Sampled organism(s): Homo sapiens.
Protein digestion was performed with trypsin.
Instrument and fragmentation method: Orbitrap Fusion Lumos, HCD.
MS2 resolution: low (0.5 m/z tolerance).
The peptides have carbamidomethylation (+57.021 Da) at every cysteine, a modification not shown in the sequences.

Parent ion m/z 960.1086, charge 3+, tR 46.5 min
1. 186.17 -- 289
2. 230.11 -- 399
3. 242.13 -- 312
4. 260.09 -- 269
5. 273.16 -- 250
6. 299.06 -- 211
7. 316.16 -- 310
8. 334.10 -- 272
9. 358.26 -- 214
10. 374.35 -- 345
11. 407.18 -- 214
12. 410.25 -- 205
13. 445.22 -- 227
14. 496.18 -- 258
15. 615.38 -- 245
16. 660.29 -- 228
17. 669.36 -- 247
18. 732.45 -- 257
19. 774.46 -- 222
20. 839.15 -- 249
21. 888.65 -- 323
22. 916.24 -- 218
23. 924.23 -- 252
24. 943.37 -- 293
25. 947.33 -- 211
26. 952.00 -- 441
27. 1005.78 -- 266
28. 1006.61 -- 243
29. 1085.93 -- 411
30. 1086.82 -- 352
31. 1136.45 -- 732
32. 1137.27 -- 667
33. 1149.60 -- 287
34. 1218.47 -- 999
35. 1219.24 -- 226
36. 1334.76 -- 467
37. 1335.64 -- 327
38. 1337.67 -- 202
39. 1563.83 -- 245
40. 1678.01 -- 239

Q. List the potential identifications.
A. GDSGQYTCYAVNEVGKDSCTAQLNIK
Confidence: 0.99

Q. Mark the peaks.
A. 1136.45 y20^2+ | 1334.76 y12 | 1085.93 y19^2+ | 374.35 y3 | 1335.64 y12 isotope | 888.65 y16^2+ | 242.13 b3-H2O or y2-H2O | 1149.60 y10 | 260.09 b3 | 1005.78 y18^2+ | 924.23 y17^2+ | 839.15 y15^2+ | 669.36 y6-NH3 | 615.38 y5 | 445.22 b5 | 299.06 b4-H2O